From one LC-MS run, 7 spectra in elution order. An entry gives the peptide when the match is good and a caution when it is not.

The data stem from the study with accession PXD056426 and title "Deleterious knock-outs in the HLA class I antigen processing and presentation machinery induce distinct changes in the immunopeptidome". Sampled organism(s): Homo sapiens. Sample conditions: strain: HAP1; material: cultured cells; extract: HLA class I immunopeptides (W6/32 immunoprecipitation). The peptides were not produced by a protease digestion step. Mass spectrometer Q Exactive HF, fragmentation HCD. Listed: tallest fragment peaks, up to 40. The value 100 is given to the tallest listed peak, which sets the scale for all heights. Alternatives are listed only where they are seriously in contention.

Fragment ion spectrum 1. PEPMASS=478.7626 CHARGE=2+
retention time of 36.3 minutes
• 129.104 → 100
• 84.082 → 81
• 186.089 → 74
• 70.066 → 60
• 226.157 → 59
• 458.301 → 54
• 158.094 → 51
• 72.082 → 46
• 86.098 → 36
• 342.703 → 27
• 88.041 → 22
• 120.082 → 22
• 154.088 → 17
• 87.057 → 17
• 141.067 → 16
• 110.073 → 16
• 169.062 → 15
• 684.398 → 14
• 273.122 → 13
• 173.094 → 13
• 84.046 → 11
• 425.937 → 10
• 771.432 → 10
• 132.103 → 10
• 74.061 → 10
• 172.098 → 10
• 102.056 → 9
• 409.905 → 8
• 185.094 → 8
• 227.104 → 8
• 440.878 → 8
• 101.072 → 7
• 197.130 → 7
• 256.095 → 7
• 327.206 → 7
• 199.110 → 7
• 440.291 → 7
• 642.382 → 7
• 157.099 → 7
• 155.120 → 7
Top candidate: NASPEPKTL
Assignment confidence: confident
Formula: C41H69N11O15
Protein: Claspin (CLSPN, Q9HAW4)
Location: 844-852
Protein's organism: Homo sapiens
Ion assignments:
• 129.104 → 100 [none]
• 84.082 → 81 [immonium K-17]
• 186.089 → 74 [b2]
• 70.066 → 60 [immonium P]
• 226.157 → 59 [internal-PK]
• 458.301 → 54 [y4]
• 158.094 → 51 [a2]
• 72.082 → 46 [none]
• 86.098 → 36 [immonium L/I]
• 342.703 → 27 [y6^2]
• 88.041 → 22 [none]
• 120.082 → 22 [none]
• 154.088 → 17 [none]
• 87.057 → 17 [a1]
• 141.067 → 16 [none]
• 110.073 → 16 [none]
• 169.062 → 15 [b2-17]
• 684.398 → 14 [y6]
• 273.122 → 13 [b3]
• 173.094 → 13 [none]
• 84.046 → 11 [immonium E-18]
• 425.937 → 10 [none]
• 771.432 → 10 [y7]
• 132.103 → 10 [y1]
• 74.061 → 10 [immonium T]
• 172.098 → 10 [none]
• 102.056 → 9 [immonium E]
• 409.905 → 8 [none]
• 185.094 → 8 [internal-SP]
• 227.104 → 8 [internal-PE]
• 440.878 → 8 [none]
• 101.072 → 7 [none]
• 197.130 → 7 [none]
• 256.095 → 7 [b3-17]
• 327.206 → 7 [internal-PKT]
• 199.110 → 7 [internal-PE-28]
• 440.291 → 7 [y4-18]
• 642.382 → 7 [none]
• 157.099 → 7 [internal-SP-28]
• 155.120 → 7 [none]

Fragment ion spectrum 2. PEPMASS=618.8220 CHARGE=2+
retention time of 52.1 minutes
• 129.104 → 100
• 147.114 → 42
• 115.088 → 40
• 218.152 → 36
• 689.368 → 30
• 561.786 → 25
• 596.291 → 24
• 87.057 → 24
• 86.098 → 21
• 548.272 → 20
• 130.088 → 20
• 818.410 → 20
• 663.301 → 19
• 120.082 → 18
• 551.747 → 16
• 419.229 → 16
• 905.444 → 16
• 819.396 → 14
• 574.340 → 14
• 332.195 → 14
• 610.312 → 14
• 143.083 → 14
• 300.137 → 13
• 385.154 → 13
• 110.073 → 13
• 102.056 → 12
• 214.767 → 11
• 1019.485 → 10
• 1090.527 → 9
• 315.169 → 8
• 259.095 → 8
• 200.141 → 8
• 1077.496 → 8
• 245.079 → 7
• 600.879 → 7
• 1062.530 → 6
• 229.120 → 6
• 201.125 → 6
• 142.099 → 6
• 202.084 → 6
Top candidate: no peptide assigned

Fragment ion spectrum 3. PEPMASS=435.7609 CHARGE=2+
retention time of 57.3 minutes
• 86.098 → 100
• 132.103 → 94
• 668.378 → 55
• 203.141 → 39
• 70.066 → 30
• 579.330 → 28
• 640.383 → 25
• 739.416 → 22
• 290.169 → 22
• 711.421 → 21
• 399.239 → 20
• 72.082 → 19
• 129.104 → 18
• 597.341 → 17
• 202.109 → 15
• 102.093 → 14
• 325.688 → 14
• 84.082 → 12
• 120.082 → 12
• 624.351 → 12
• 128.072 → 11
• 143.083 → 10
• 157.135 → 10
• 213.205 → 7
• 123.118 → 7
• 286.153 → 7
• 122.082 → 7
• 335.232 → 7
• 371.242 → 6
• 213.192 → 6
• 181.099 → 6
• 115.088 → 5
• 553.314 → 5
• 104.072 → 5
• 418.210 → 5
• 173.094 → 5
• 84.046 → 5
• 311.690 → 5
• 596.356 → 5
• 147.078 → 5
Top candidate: REIPTAAL
Assignment confidence: confident
Formula: C38H67N11O12
Protein: Origin recognition complex subunit 3 (ORC3, Q9UBD5)
Location: 98-105
Protein's organism: Homo sapiens
Ion assignments:
• 86.098 → 100 [immonium L/I]
• 132.103 → 94 [y1]
• 668.378 → 55 [b6]
• 203.141 → 39 [y2]
• 70.066 → 30 [immonium P]
• 579.330 → 28 [b5-18]
• 640.383 → 25 [a6]
• 739.416 → 22 [b7]
• 290.169 → 22 [b5-18^2]
• 711.421 → 21 [a7]
• 399.239 → 20 [b3]
• 72.082 → 19 [none]
• 129.104 → 18 [none]
• 597.341 → 17 [b5]
• 202.109 → 15 [none]
• 102.093 → 14 [none]
• 325.688 → 14 [b6-18^2]
• 84.082 → 12 [none]
• 120.082 → 12 [none]
• 624.351 → 12 [none]
• 128.072 → 11 [none]
• 143.083 → 10 [internal-AA]
• 157.135 → 10 [none]
• 213.205 → 7 [none]
• 123.118 → 7 [none]
• 286.153 → 7 [b2]
• 122.082 → 7 [none]
• 335.232 → 7 [none]
• 371.242 → 6 [a3]
• 213.192 → 6 [none]
• 181.099 → 6 [none]
• 115.088 → 5 [internal-AA-28]
• 553.314 → 5 [none]
• 104.072 → 5 [none]
• 418.210 → 5 [none]
• 173.094 → 5 [internal-TA]
• 84.046 → 5 [immonium E-18]
• 311.690 → 5 [none]
• 596.356 → 5 [none]
• 147.078 → 5 [none]

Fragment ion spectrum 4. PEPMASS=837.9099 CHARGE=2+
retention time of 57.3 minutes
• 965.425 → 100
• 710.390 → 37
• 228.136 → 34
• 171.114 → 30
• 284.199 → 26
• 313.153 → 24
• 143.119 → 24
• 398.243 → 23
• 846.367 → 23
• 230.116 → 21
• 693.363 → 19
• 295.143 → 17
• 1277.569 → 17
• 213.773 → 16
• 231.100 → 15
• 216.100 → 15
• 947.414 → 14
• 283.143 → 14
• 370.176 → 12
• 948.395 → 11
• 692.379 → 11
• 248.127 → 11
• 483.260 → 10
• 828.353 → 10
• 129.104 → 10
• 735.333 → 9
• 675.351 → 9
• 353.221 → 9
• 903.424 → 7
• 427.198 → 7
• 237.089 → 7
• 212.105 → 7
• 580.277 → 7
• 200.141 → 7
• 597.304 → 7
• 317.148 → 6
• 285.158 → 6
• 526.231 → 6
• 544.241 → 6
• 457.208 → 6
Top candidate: GILNPSQPGQSSSSSQT
Assignment confidence: probable
Formula: C67H111N21O29
Protein: Corneodesmosin (CDSN, Q15517)
Location: 185-201
Protein's organism: Homo sapiens
Ion assignments:
• 965.425 → 100 [y10]
• 710.390 → 37 [b7]
• 228.136 → 34 [internal-LN]
• 171.114 → 30 [b2]
• 284.199 → 26 [b3]
• 313.153 → 24 [internal-PSQ]
• 143.119 → 24 [a2]
• 398.243 → 23 [b4]
• 846.367 → 23 [none]
• 230.116 → 21 [y2-18]
• 693.363 → 19 [b7-17]
• 295.143 → 17 [internal-PSQ-18]
• 1277.569 → 17 [y13]
• 213.773 → 16 [none]
• 231.100 → 15 [y2-17]
• 216.100 → 15 [internal-SQ]
• 947.414 → 14 [y10-18]
• 283.143 → 14 [internal-QPG]
• 370.176 → 12 [internal-SQPG]
• 948.395 → 11 [y10-17]
• 692.379 → 11 [b7-18]
• 248.127 → 11 [y2]
• 483.260 → 10 [none]
• 828.353 → 10 [none]
• 129.104 → 10 [none]
• 735.333 → 9 [none]
• 675.351 → 9 [none]
• 353.221 → 9 [none]
• 903.424 → 7 [none]
• 427.198 → 7 [internal-NPSQ]
• 237.089 → 7 [none]
• 212.105 → 7 [internal-NP]
• 580.277 → 7 [none]
• 200.141 → 7 [internal-LN-28]
• 597.304 → 7 [none]
• 317.148 → 6 [y3-18]
• 285.158 → 6 [none]
• 526.231 → 6 [none]
• 544.241 → 6 [internal-PGQSSS]
• 457.208 → 6 [internal-PGQSS]

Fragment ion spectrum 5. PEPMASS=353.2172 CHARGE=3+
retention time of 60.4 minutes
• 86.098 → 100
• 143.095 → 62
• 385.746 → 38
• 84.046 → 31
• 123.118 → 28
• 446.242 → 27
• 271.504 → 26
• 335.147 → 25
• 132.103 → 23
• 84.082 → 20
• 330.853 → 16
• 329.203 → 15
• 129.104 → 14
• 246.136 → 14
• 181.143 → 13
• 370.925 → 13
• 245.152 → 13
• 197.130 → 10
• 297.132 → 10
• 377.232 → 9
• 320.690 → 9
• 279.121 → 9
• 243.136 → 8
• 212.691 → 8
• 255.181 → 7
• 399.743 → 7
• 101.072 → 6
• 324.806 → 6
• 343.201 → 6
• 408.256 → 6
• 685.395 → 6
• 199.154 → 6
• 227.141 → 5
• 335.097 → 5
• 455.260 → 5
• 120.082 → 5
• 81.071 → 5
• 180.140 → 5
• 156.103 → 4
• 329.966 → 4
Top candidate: KEKEGILQL
Assignment confidence: probable
Formula: C47H84N12O15
Ion assignments:
• 86.098 → 100 [immonium L/I]
• 143.095 → 62 [none]
• 385.746 → 38 [none]
• 84.046 → 31 [immonium E-18]
• 123.118 → 28 [none]
• 446.242 → 27 [none]
• 271.504 → 26 [none]
• 335.147 → 25 [none]
• 132.103 → 23 [y1]
• 84.082 → 20 [immonium K-17]
• 330.853 → 16 [none]
• 329.203 → 15 [none]
• 129.104 → 14 [none]
• 246.136 → 14 [none]
• 181.143 → 13 [none]
• 370.925 → 13 [none]
• 245.152 → 13 [none]
• 197.130 → 10 [none]
• 297.132 → 10 [none]
• 377.232 → 9 [none]
• 320.690 → 9 [none]
• 279.121 → 9 [none]
• 243.136 → 8 [y2-17]
• 212.691 → 8 [none]
• 255.181 → 7 [none]
• 399.743 → 7 [b7^2]
• 101.072 → 6 [immonium Q]
• 324.806 → 6 [none]
• 343.201 → 6 [b6^2]
• 408.256 → 6 [none]
• 685.395 → 6 [b6]
• 199.154 → 6 [none]
• 227.141 → 5 [none]
• 335.097 → 5 [none]
• 455.260 → 5 [b8-17^2]
• 120.082 → 5 [none]
• 81.071 → 5 [none]
• 180.140 → 5 [none]
• 156.103 → 4 [none]
• 329.966 → 4 [none]

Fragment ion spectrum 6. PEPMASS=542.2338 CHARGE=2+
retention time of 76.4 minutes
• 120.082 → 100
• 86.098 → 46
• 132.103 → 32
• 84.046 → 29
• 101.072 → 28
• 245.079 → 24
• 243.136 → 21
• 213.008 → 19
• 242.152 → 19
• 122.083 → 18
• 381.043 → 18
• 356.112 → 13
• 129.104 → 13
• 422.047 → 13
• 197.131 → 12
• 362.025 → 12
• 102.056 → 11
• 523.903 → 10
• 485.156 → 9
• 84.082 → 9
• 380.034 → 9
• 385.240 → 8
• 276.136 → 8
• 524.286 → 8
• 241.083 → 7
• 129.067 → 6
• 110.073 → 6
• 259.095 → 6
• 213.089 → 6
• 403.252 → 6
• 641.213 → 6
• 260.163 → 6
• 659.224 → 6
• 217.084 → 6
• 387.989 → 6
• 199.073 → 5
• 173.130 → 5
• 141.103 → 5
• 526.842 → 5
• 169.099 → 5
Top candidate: EEDESSFQL
Assignment confidence: probable
Formula: C45H66N10O21
Protein: Eukaryotic translation initiation factor 3 subunit D (EIF3D, O15371)
Location: 74-82
Protein's organism: Homo sapiens
Ion assignments:
• 120.082 → 100 [immonium F]
• 86.098 → 46 [immonium L/I]
• 132.103 → 32 [y1]
• 84.046 → 29 [immonium E-18]
• 101.072 → 28 [immonium Q]
• 245.079 → 24 [internal-ED]
• 243.136 → 21 [y2-17]
• 213.008 → 19 [none]
• 242.152 → 19 [y2-18]
• 122.083 → 18 [none]
• 381.043 → 18 [none]
• 356.112 → 13 [b3-18]
• 129.104 → 13 [none]
• 422.047 → 13 [none]
• 197.131 → 12 [none]
• 362.025 → 12 [none]
• 102.056 → 11 [a1]
• 523.903 → 10 [none]
• 485.156 → 9 [b4-18]
• 84.082 → 9 [none]
• 380.034 → 9 [none]
• 385.240 → 8 [none]
• 276.136 → 8 [internal-FQ]
• 524.286 → 8 [none]
• 241.083 → 7 [b2-18]
• 129.067 → 6 [none]
• 110.073 → 6 [none]
• 259.095 → 6 [b2]
• 213.089 → 6 [none]
• 403.252 → 6 [none]
• 641.213 → 6 [none]
• 260.163 → 6 [y2]
• 659.224 → 6 [b6-18]
• 217.084 → 6 [internal-ES]
• 387.989 → 6 [none]
• 199.073 → 5 [internal-ES-18]
• 173.130 → 5 [none]
• 141.103 → 5 [none]
• 526.842 → 5 [none]
• 169.099 → 5 [none]

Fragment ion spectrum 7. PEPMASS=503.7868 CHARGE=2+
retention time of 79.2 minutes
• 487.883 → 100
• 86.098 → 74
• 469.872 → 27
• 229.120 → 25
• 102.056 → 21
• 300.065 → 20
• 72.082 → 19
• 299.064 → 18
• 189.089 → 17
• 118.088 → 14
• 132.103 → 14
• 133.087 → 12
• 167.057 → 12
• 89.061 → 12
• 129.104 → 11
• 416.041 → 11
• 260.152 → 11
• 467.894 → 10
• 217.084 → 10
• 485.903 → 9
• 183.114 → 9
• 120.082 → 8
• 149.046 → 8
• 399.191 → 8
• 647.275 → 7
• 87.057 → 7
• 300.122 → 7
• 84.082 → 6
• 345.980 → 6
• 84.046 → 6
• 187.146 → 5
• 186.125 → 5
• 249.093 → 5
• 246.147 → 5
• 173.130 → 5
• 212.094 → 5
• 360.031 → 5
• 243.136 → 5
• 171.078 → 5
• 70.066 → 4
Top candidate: SEGKVFINI
Assignment confidence: possible
Close rivals: KDSAVFLQV [unlikely]
Different peptides fit this precursor.
Ion assignments (top candidate):
• 487.883 → 100 [none]
• 86.098 → 74 [immonium L/I]
• 469.872 → 27 [none]
• 229.120 → 25 [y2-17]
• 102.056 → 21 [immonium E]
• 300.065 → 20 [none]
• 72.082 → 19 [immonium V]
• 299.064 → 18 [none]
• 189.089 → 17 [a2]
• 118.088 → 14 [none]
• 132.103 → 14 [y1]
• 133.087 → 12 [none]
• 167.057 → 12 [none]
• 89.061 → 12 [none]
• 129.104 → 11 [none]
• 416.041 → 11 [none]
• 260.152 → 11 [none]
• 467.894 → 10 [none]
• 217.084 → 10 [b2]
• 485.903 → 9 [none]
• 183.114 → 9 [none]
• 120.082 → 8 [immonium F]
• 149.046 → 8 [none]
• 399.191 → 8 [none]
• 647.275 → 7 [none]
• 87.057 → 7 [immonium N]
• 300.122 → 7 [none]
• 84.082 → 6 [immonium K-17]
• 345.980 → 6 [none]
• 84.046 → 6 [immonium E-18]
• 187.146 → 5 [none]
• 186.125 → 5 [none]
• 249.093 → 5 [none]
• 246.147 → 5 [y2]
• 173.130 → 5 [none]
• 212.094 → 5 [none]
• 360.031 → 5 [none]
• 243.136 → 5 [none]
• 171.078 → 5 [none]
• 70.066 → 4 [none]